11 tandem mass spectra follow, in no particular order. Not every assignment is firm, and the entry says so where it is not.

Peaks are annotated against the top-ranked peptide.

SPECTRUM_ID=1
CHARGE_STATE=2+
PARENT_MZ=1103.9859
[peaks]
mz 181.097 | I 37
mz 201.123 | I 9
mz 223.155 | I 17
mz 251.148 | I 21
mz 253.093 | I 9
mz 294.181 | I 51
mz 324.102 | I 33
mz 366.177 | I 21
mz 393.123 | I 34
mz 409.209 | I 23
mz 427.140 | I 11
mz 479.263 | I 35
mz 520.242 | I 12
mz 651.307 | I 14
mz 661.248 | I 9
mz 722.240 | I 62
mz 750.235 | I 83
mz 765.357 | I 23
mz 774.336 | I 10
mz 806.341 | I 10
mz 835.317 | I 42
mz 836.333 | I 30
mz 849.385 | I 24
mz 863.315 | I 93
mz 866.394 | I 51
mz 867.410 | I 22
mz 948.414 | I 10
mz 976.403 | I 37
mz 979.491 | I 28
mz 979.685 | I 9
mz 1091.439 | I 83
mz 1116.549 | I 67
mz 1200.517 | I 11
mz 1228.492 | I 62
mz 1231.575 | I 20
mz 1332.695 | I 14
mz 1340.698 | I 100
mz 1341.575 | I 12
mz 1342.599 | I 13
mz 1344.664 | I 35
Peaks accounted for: y2 +FK (294.181); y3 +D (409.209); y5 +NQ (651.307); y6 +N (765.357); y7 +T (866.394); y8 +I (979.491); y9 +H (1116.549); y10 +D (1231.575); y11 +L (1344.664); b2 +YC(cam) (324.102); b5 +C(cam)EH (750.235); b6 +L (863.315); b7 +L (976.403); b8 +D (1091.439); b9 +H (1228.492); b10 +I (1341.575); y4-NH3 (520.242); y7-NH3 (849.385); a5 (722.240); a7 (948.414); int(DH) (253.093); int(LDH) (366.177); int(C(cam)EH) (427.140); int(HLLD) (479.263)
Candidate: YC(cam)C(cam)EHLLDHITNNQDFK
Posterior probability: 99%
Protein match: Protein phosphatase 1A (PPM1A, P35813)

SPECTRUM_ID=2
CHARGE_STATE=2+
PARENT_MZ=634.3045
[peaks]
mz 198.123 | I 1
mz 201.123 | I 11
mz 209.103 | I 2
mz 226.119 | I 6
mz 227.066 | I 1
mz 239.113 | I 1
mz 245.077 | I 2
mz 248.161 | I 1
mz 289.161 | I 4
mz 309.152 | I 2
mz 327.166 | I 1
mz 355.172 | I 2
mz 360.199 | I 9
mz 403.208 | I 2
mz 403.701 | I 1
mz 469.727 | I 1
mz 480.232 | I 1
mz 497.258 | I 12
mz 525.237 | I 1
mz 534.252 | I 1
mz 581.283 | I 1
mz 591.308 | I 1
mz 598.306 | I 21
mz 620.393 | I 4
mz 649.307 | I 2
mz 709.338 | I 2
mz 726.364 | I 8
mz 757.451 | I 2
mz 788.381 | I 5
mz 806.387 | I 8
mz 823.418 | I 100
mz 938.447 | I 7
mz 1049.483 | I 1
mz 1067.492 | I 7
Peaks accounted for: y7 (823.418); y8 +D (938.447); y8(2+) (469.727); y7-NH3 (806.387); y7-NH3(2+) (403.701)
Candidate: ITDDGIQAFC(cam)K
Posterior probability: 60%

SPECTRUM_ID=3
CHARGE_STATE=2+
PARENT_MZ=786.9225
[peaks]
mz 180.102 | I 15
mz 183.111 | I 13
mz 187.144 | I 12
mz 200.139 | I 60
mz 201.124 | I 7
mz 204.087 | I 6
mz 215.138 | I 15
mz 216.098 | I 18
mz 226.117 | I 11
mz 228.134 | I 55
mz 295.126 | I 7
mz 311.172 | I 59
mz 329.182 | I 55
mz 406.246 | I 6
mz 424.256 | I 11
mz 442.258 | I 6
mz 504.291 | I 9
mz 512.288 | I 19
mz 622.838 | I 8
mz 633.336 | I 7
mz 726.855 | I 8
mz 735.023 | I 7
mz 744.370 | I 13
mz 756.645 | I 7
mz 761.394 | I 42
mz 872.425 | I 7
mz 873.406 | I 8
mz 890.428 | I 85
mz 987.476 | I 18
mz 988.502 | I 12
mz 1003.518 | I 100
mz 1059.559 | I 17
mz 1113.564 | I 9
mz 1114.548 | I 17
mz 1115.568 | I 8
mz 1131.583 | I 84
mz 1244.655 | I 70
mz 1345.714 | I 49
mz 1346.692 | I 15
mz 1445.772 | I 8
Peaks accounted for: y4 (504.291); y5 +E (633.336); y6 +Q (761.394); y7 +E (890.428); y8 +L (1003.518); y9 +Q (1131.583); y10 +L (1244.655); y10(2+) (622.838); y11 +T (1345.714); b2 +NL (228.134); b3 +T (329.182); b4 +L (442.258); y6-NH3 (744.370); y7-H2O (872.425); y7-NH3 (873.406); y9-H2O (1113.564); y9-NH3 (1114.548); b3-H2O (311.172); b4-H2O (424.256); a2 (200.139); int(LT-CO) (187.144); int(LT) (215.138)
Candidate: NLTLQLEQESNKR
Posterior probability: 99%
Protein match: Rho-associated protein kinase 1 (ROCK1, Q13464)

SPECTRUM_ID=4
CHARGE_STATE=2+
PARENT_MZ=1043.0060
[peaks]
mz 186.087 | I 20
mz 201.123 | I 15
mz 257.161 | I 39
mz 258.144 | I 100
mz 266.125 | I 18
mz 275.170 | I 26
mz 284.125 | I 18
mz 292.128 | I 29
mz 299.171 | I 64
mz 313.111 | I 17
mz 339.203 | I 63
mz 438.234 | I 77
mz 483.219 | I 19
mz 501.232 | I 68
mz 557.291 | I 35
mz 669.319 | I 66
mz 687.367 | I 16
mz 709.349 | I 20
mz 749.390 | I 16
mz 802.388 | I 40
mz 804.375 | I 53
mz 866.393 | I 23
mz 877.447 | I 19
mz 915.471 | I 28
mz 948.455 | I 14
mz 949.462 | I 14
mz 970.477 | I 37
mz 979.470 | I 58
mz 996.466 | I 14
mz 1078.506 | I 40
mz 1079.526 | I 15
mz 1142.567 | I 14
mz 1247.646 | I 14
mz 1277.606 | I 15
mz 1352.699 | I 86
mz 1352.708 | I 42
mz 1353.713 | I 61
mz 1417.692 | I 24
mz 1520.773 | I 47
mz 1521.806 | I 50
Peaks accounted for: y2 +QK (275.170); y3 +Y (438.234); y8 (1078.506); b3 +LGQ (299.171); b5 +SD (501.232); b7 +PA (669.319); y2-H2O (257.161); y2-NH3 (258.144); y7-CH4SO (877.447); y11-CH4SO (1352.699); b5-H2O (483.219); int(DPA) (284.125); int(PLQ) (339.203); y11-CH4SO+i (1353.713)
Candidate: LGQSDPAPLQHQM(ox)DIYQK
Posterior probability: 90%
Protein match: Transketolase (TKT, P29401)

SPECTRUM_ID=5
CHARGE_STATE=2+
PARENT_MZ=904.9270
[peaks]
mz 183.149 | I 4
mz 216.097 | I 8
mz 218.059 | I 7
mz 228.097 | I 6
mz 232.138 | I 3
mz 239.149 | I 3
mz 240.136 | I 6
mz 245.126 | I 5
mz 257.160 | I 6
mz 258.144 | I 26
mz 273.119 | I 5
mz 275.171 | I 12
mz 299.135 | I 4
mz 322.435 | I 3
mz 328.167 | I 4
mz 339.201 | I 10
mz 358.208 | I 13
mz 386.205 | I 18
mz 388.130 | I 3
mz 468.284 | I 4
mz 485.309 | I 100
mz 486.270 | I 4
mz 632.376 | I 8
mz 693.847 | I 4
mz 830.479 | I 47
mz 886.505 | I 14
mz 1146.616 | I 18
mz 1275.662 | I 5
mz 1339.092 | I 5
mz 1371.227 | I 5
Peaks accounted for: y2 +QK (275.171); y4 +PI (485.309); y5 +F (632.376); y7 +PT (830.479); y11 (1146.616); y12 +E (1275.662); b2 +GC(cam) (218.059); y2-H2O (257.160); y2-NH3 (258.144); y4-NH3 (468.284); y13-NH3(2+) (693.847); b4-H2O (388.130); int(SQ) (216.097); int(FP) (245.126); int(PIQ) (339.201); int(FPIQ) (486.270)
Candidate: GC(cam)TSQEGGTTPTFPIQK
Posterior probability: 90%
Protein match: Probable ATP-dependent RNA helicase DHX40 (DHX40, Q8IX18)

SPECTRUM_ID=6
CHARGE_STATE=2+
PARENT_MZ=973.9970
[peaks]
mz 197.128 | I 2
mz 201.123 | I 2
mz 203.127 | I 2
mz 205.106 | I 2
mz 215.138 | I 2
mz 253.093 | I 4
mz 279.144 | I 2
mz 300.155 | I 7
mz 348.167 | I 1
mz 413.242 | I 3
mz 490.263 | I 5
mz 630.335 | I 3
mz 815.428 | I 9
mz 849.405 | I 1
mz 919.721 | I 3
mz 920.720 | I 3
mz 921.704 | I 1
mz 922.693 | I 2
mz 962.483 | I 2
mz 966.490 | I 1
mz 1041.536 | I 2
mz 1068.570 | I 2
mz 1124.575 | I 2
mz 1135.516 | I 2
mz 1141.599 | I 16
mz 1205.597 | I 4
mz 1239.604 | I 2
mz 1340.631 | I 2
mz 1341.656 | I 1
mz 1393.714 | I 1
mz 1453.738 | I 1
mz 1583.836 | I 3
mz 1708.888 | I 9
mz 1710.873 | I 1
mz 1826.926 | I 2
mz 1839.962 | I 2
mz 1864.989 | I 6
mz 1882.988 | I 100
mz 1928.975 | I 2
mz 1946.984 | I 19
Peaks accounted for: y4 (490.263); y7 +PVE (815.428); y10 +M(ox)SR (1205.597); b3 +GIE (300.155); b4 +I (413.242); y9-NH3 (1041.536); y10-CH4SO (1141.599); y14-CH4SO (1583.836); b10-CH4SO (1068.570); b16-CH4SO (1708.888); p (1946.984)
Candidate: GIEILTDM(ox)SRPVELSDR
Posterior probability: 90%
Protein match: T-complex protein 1 subunit delta (CCT4, P50991)

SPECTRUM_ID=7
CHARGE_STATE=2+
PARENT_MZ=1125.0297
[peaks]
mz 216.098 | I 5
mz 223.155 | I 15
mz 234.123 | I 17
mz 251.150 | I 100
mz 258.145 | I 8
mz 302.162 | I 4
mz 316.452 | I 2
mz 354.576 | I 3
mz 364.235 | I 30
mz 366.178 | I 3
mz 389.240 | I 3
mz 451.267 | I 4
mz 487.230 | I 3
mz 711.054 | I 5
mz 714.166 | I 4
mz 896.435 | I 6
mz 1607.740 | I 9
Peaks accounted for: y3 +LEK (389.240); b2 +LH (251.150); b3 +I (364.235); b4 +S (451.267); b8 (896.435); y2-H2O (258.145); a2 (223.155); int(TN) (216.098)
Candidate: LHISPSNM(ox)TNQNTNEYLEK
Posterior probability: 90%
Protein match: Histone deacetylase 1 (HDAC1, Q13547)

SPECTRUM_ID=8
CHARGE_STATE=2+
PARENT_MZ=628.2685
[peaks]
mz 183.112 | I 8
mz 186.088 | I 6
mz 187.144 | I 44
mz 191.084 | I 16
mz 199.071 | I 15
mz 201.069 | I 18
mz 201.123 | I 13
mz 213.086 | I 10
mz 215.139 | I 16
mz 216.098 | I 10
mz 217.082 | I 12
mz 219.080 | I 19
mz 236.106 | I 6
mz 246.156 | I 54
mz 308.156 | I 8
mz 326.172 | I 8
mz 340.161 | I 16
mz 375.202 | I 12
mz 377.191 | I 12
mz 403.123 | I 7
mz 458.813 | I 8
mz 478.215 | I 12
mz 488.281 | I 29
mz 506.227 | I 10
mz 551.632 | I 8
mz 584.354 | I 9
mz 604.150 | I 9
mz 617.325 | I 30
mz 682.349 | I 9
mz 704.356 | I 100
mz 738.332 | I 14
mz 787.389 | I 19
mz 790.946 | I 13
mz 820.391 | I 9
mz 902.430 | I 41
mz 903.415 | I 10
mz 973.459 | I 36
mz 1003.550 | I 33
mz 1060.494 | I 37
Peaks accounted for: y2 +AR (246.156); y3 +E (375.202); y4 +I (488.281); y5 +E (617.325); y6 +S (704.356); b2 +MS (219.080); y7-CH4SO (787.389); y9-CH4SO (973.459); y10-CH4SO (1060.494); b2-H2O (201.069); a2 (191.084)
Candidate: MSADM(ox)SEIEAR
Posterior probability: 98%
Protein match: Mitogen-activated protein kinase kinase kinase 7 (MAP3K7, O43318)

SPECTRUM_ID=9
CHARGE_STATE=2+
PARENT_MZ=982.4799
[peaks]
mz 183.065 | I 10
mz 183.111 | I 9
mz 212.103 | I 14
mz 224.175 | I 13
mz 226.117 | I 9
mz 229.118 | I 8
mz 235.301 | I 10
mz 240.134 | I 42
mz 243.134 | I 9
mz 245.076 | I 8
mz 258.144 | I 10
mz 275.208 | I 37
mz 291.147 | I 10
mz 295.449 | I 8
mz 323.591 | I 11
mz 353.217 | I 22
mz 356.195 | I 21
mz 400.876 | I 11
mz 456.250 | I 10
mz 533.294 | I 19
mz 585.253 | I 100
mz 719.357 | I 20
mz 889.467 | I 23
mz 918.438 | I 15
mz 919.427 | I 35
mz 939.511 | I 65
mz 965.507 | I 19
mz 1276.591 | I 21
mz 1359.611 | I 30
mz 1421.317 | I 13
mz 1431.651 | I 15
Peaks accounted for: y2 +KK (275.208); y4 +EE (533.294); y6 +AD (719.357); y8 +GL (889.467); y11 +EEE (1276.591); y16(2+) (918.438); b2-H2O (224.175); b3-H2O (353.217)
Candidate: KLEVAM(ox)EEEGLADEEKK
Posterior probability: 90%
Protein match: Serine/threonine-protein kinase 38-like (STK38L, Q9Y2H1)

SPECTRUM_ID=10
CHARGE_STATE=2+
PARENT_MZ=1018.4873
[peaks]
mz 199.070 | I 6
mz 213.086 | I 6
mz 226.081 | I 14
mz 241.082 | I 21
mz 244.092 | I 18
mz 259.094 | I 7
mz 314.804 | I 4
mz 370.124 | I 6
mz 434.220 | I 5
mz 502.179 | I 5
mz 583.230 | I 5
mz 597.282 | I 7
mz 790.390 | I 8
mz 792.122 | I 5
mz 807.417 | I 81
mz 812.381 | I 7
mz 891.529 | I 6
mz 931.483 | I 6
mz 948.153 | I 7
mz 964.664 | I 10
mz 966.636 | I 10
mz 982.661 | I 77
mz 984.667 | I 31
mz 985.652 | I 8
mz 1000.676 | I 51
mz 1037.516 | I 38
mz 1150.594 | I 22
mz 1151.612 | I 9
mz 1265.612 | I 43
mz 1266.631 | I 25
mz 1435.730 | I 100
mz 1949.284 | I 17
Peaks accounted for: y3 +MQR (434.220); y4 +Y (597.282); y6 +PL (807.417); y8 +TE (1037.516); y9 +I (1150.594); y10 +D (1265.612); y12 +GI (1435.730); b2 +EE (259.094); b4 +EN (502.179); y6-NH3 (790.390); b2-H2O (241.082); b3-H2O (370.124); b5-H2O (583.230); int(EN-H2O) (226.081); int(EN) (244.092)
Candidate: EEENVGIDITEPLYMQR
Posterior probability: 99%
Protein match: DNA replication licensing factor MCM4 (MCM4, P33991)

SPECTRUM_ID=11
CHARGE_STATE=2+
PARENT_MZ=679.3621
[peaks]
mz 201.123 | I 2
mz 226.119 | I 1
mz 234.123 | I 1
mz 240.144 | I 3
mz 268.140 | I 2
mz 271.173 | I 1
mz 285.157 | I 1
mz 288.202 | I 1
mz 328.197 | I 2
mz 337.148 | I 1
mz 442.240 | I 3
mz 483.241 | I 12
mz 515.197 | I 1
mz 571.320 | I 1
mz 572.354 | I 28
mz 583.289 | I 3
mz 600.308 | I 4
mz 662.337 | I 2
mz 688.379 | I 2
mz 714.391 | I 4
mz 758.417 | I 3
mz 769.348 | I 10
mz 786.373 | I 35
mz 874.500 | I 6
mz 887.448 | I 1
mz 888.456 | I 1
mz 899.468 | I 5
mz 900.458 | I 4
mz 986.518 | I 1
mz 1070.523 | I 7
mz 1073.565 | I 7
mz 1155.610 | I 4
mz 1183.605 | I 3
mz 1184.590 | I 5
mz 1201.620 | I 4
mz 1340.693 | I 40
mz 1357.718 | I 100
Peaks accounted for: y2 +LR (288.202); y4 +RQ (572.354); b6 (786.373); b8 +RQ (1070.523); b9 +L (1183.605); y2-NH3 (271.173); b6-NH3 (769.348); a9 (1155.610); p (1357.718)
Candidate: LEEERERQLR
Posterior probability: 85%
Protein match: GRB10-interacting GYF protein 2 (GIGYF2, Q6Y7W6)

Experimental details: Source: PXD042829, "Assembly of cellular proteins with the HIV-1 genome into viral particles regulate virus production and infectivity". The sample comes from Homo sapiens. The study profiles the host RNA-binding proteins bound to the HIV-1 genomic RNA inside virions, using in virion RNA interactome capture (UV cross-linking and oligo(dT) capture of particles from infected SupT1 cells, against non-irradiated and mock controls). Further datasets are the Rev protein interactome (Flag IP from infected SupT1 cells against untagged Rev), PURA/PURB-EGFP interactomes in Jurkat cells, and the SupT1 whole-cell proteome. Proteolysis: trypsin. Acquisition was done on Q Exactive. Charge deconvolution was applied to those fragments whose charge was readable.